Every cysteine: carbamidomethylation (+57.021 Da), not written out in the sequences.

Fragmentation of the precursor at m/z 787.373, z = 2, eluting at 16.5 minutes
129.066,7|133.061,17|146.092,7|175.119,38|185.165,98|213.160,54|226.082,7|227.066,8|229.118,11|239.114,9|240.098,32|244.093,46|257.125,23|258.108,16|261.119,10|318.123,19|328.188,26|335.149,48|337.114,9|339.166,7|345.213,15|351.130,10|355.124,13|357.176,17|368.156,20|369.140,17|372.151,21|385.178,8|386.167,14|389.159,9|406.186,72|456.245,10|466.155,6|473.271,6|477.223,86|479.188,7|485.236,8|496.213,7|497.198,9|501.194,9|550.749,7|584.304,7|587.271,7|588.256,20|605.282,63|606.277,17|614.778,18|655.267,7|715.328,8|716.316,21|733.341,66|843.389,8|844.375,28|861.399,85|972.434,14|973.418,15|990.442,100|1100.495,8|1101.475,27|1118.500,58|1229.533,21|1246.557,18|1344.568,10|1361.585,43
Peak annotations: 990.44: y8 | 185.17: a2 | 477.22: y4 | 861.40: y7 | 406.19: y3 | 733.34: y6 | 605.28: y5 | 1118.50: y9 | 213.16: b2 | 335.15: y2 | 244.09: int(DQ) | 1361.59: y11 | 175.12: y1 | 240.10: int(QE-H2O) | 844.38: y7-NH3 | 1101.48: y9-NH3 | 328.19: b3 | 257.13: int(QQ) | 716.32: y6-NH3 | 1229.53: y10-NH3 | 372.15: int(DQQ) | 368.16: int(QQE-H2O) | 588.26: y5-NH3 | 318.12: y2-NH3 | 1246.56: y10 | 614.78: y10-H2O++ | 357.18: int(LDQ) | 258.11: int(QE) | 973.42: y8-NH3 | 386.17: int(QQE) | 972.43: y8-H2O | 229.12: int(LD) | 456.25: b4 | 1344.57: y11-NH3 | 501.19: int(DQQE) | 389.16: y3-NH3 | 485.24: int(LDQQ) | 1100.50: y9-H2O | 550.75: y9-H2O++ | 584.30: b5
Hits: {"VLDQQEQQQAACR": "99%"}
Chemical formula: C62H104N22O24S; Monoisotopic mass: 1572.7315 Da; Cleavages seen: 11 of 12; Observed mass: 1572.731 Da

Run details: The sample: run type: standard. Note that fragmentation was by HCD. The peptides are synthetic standards.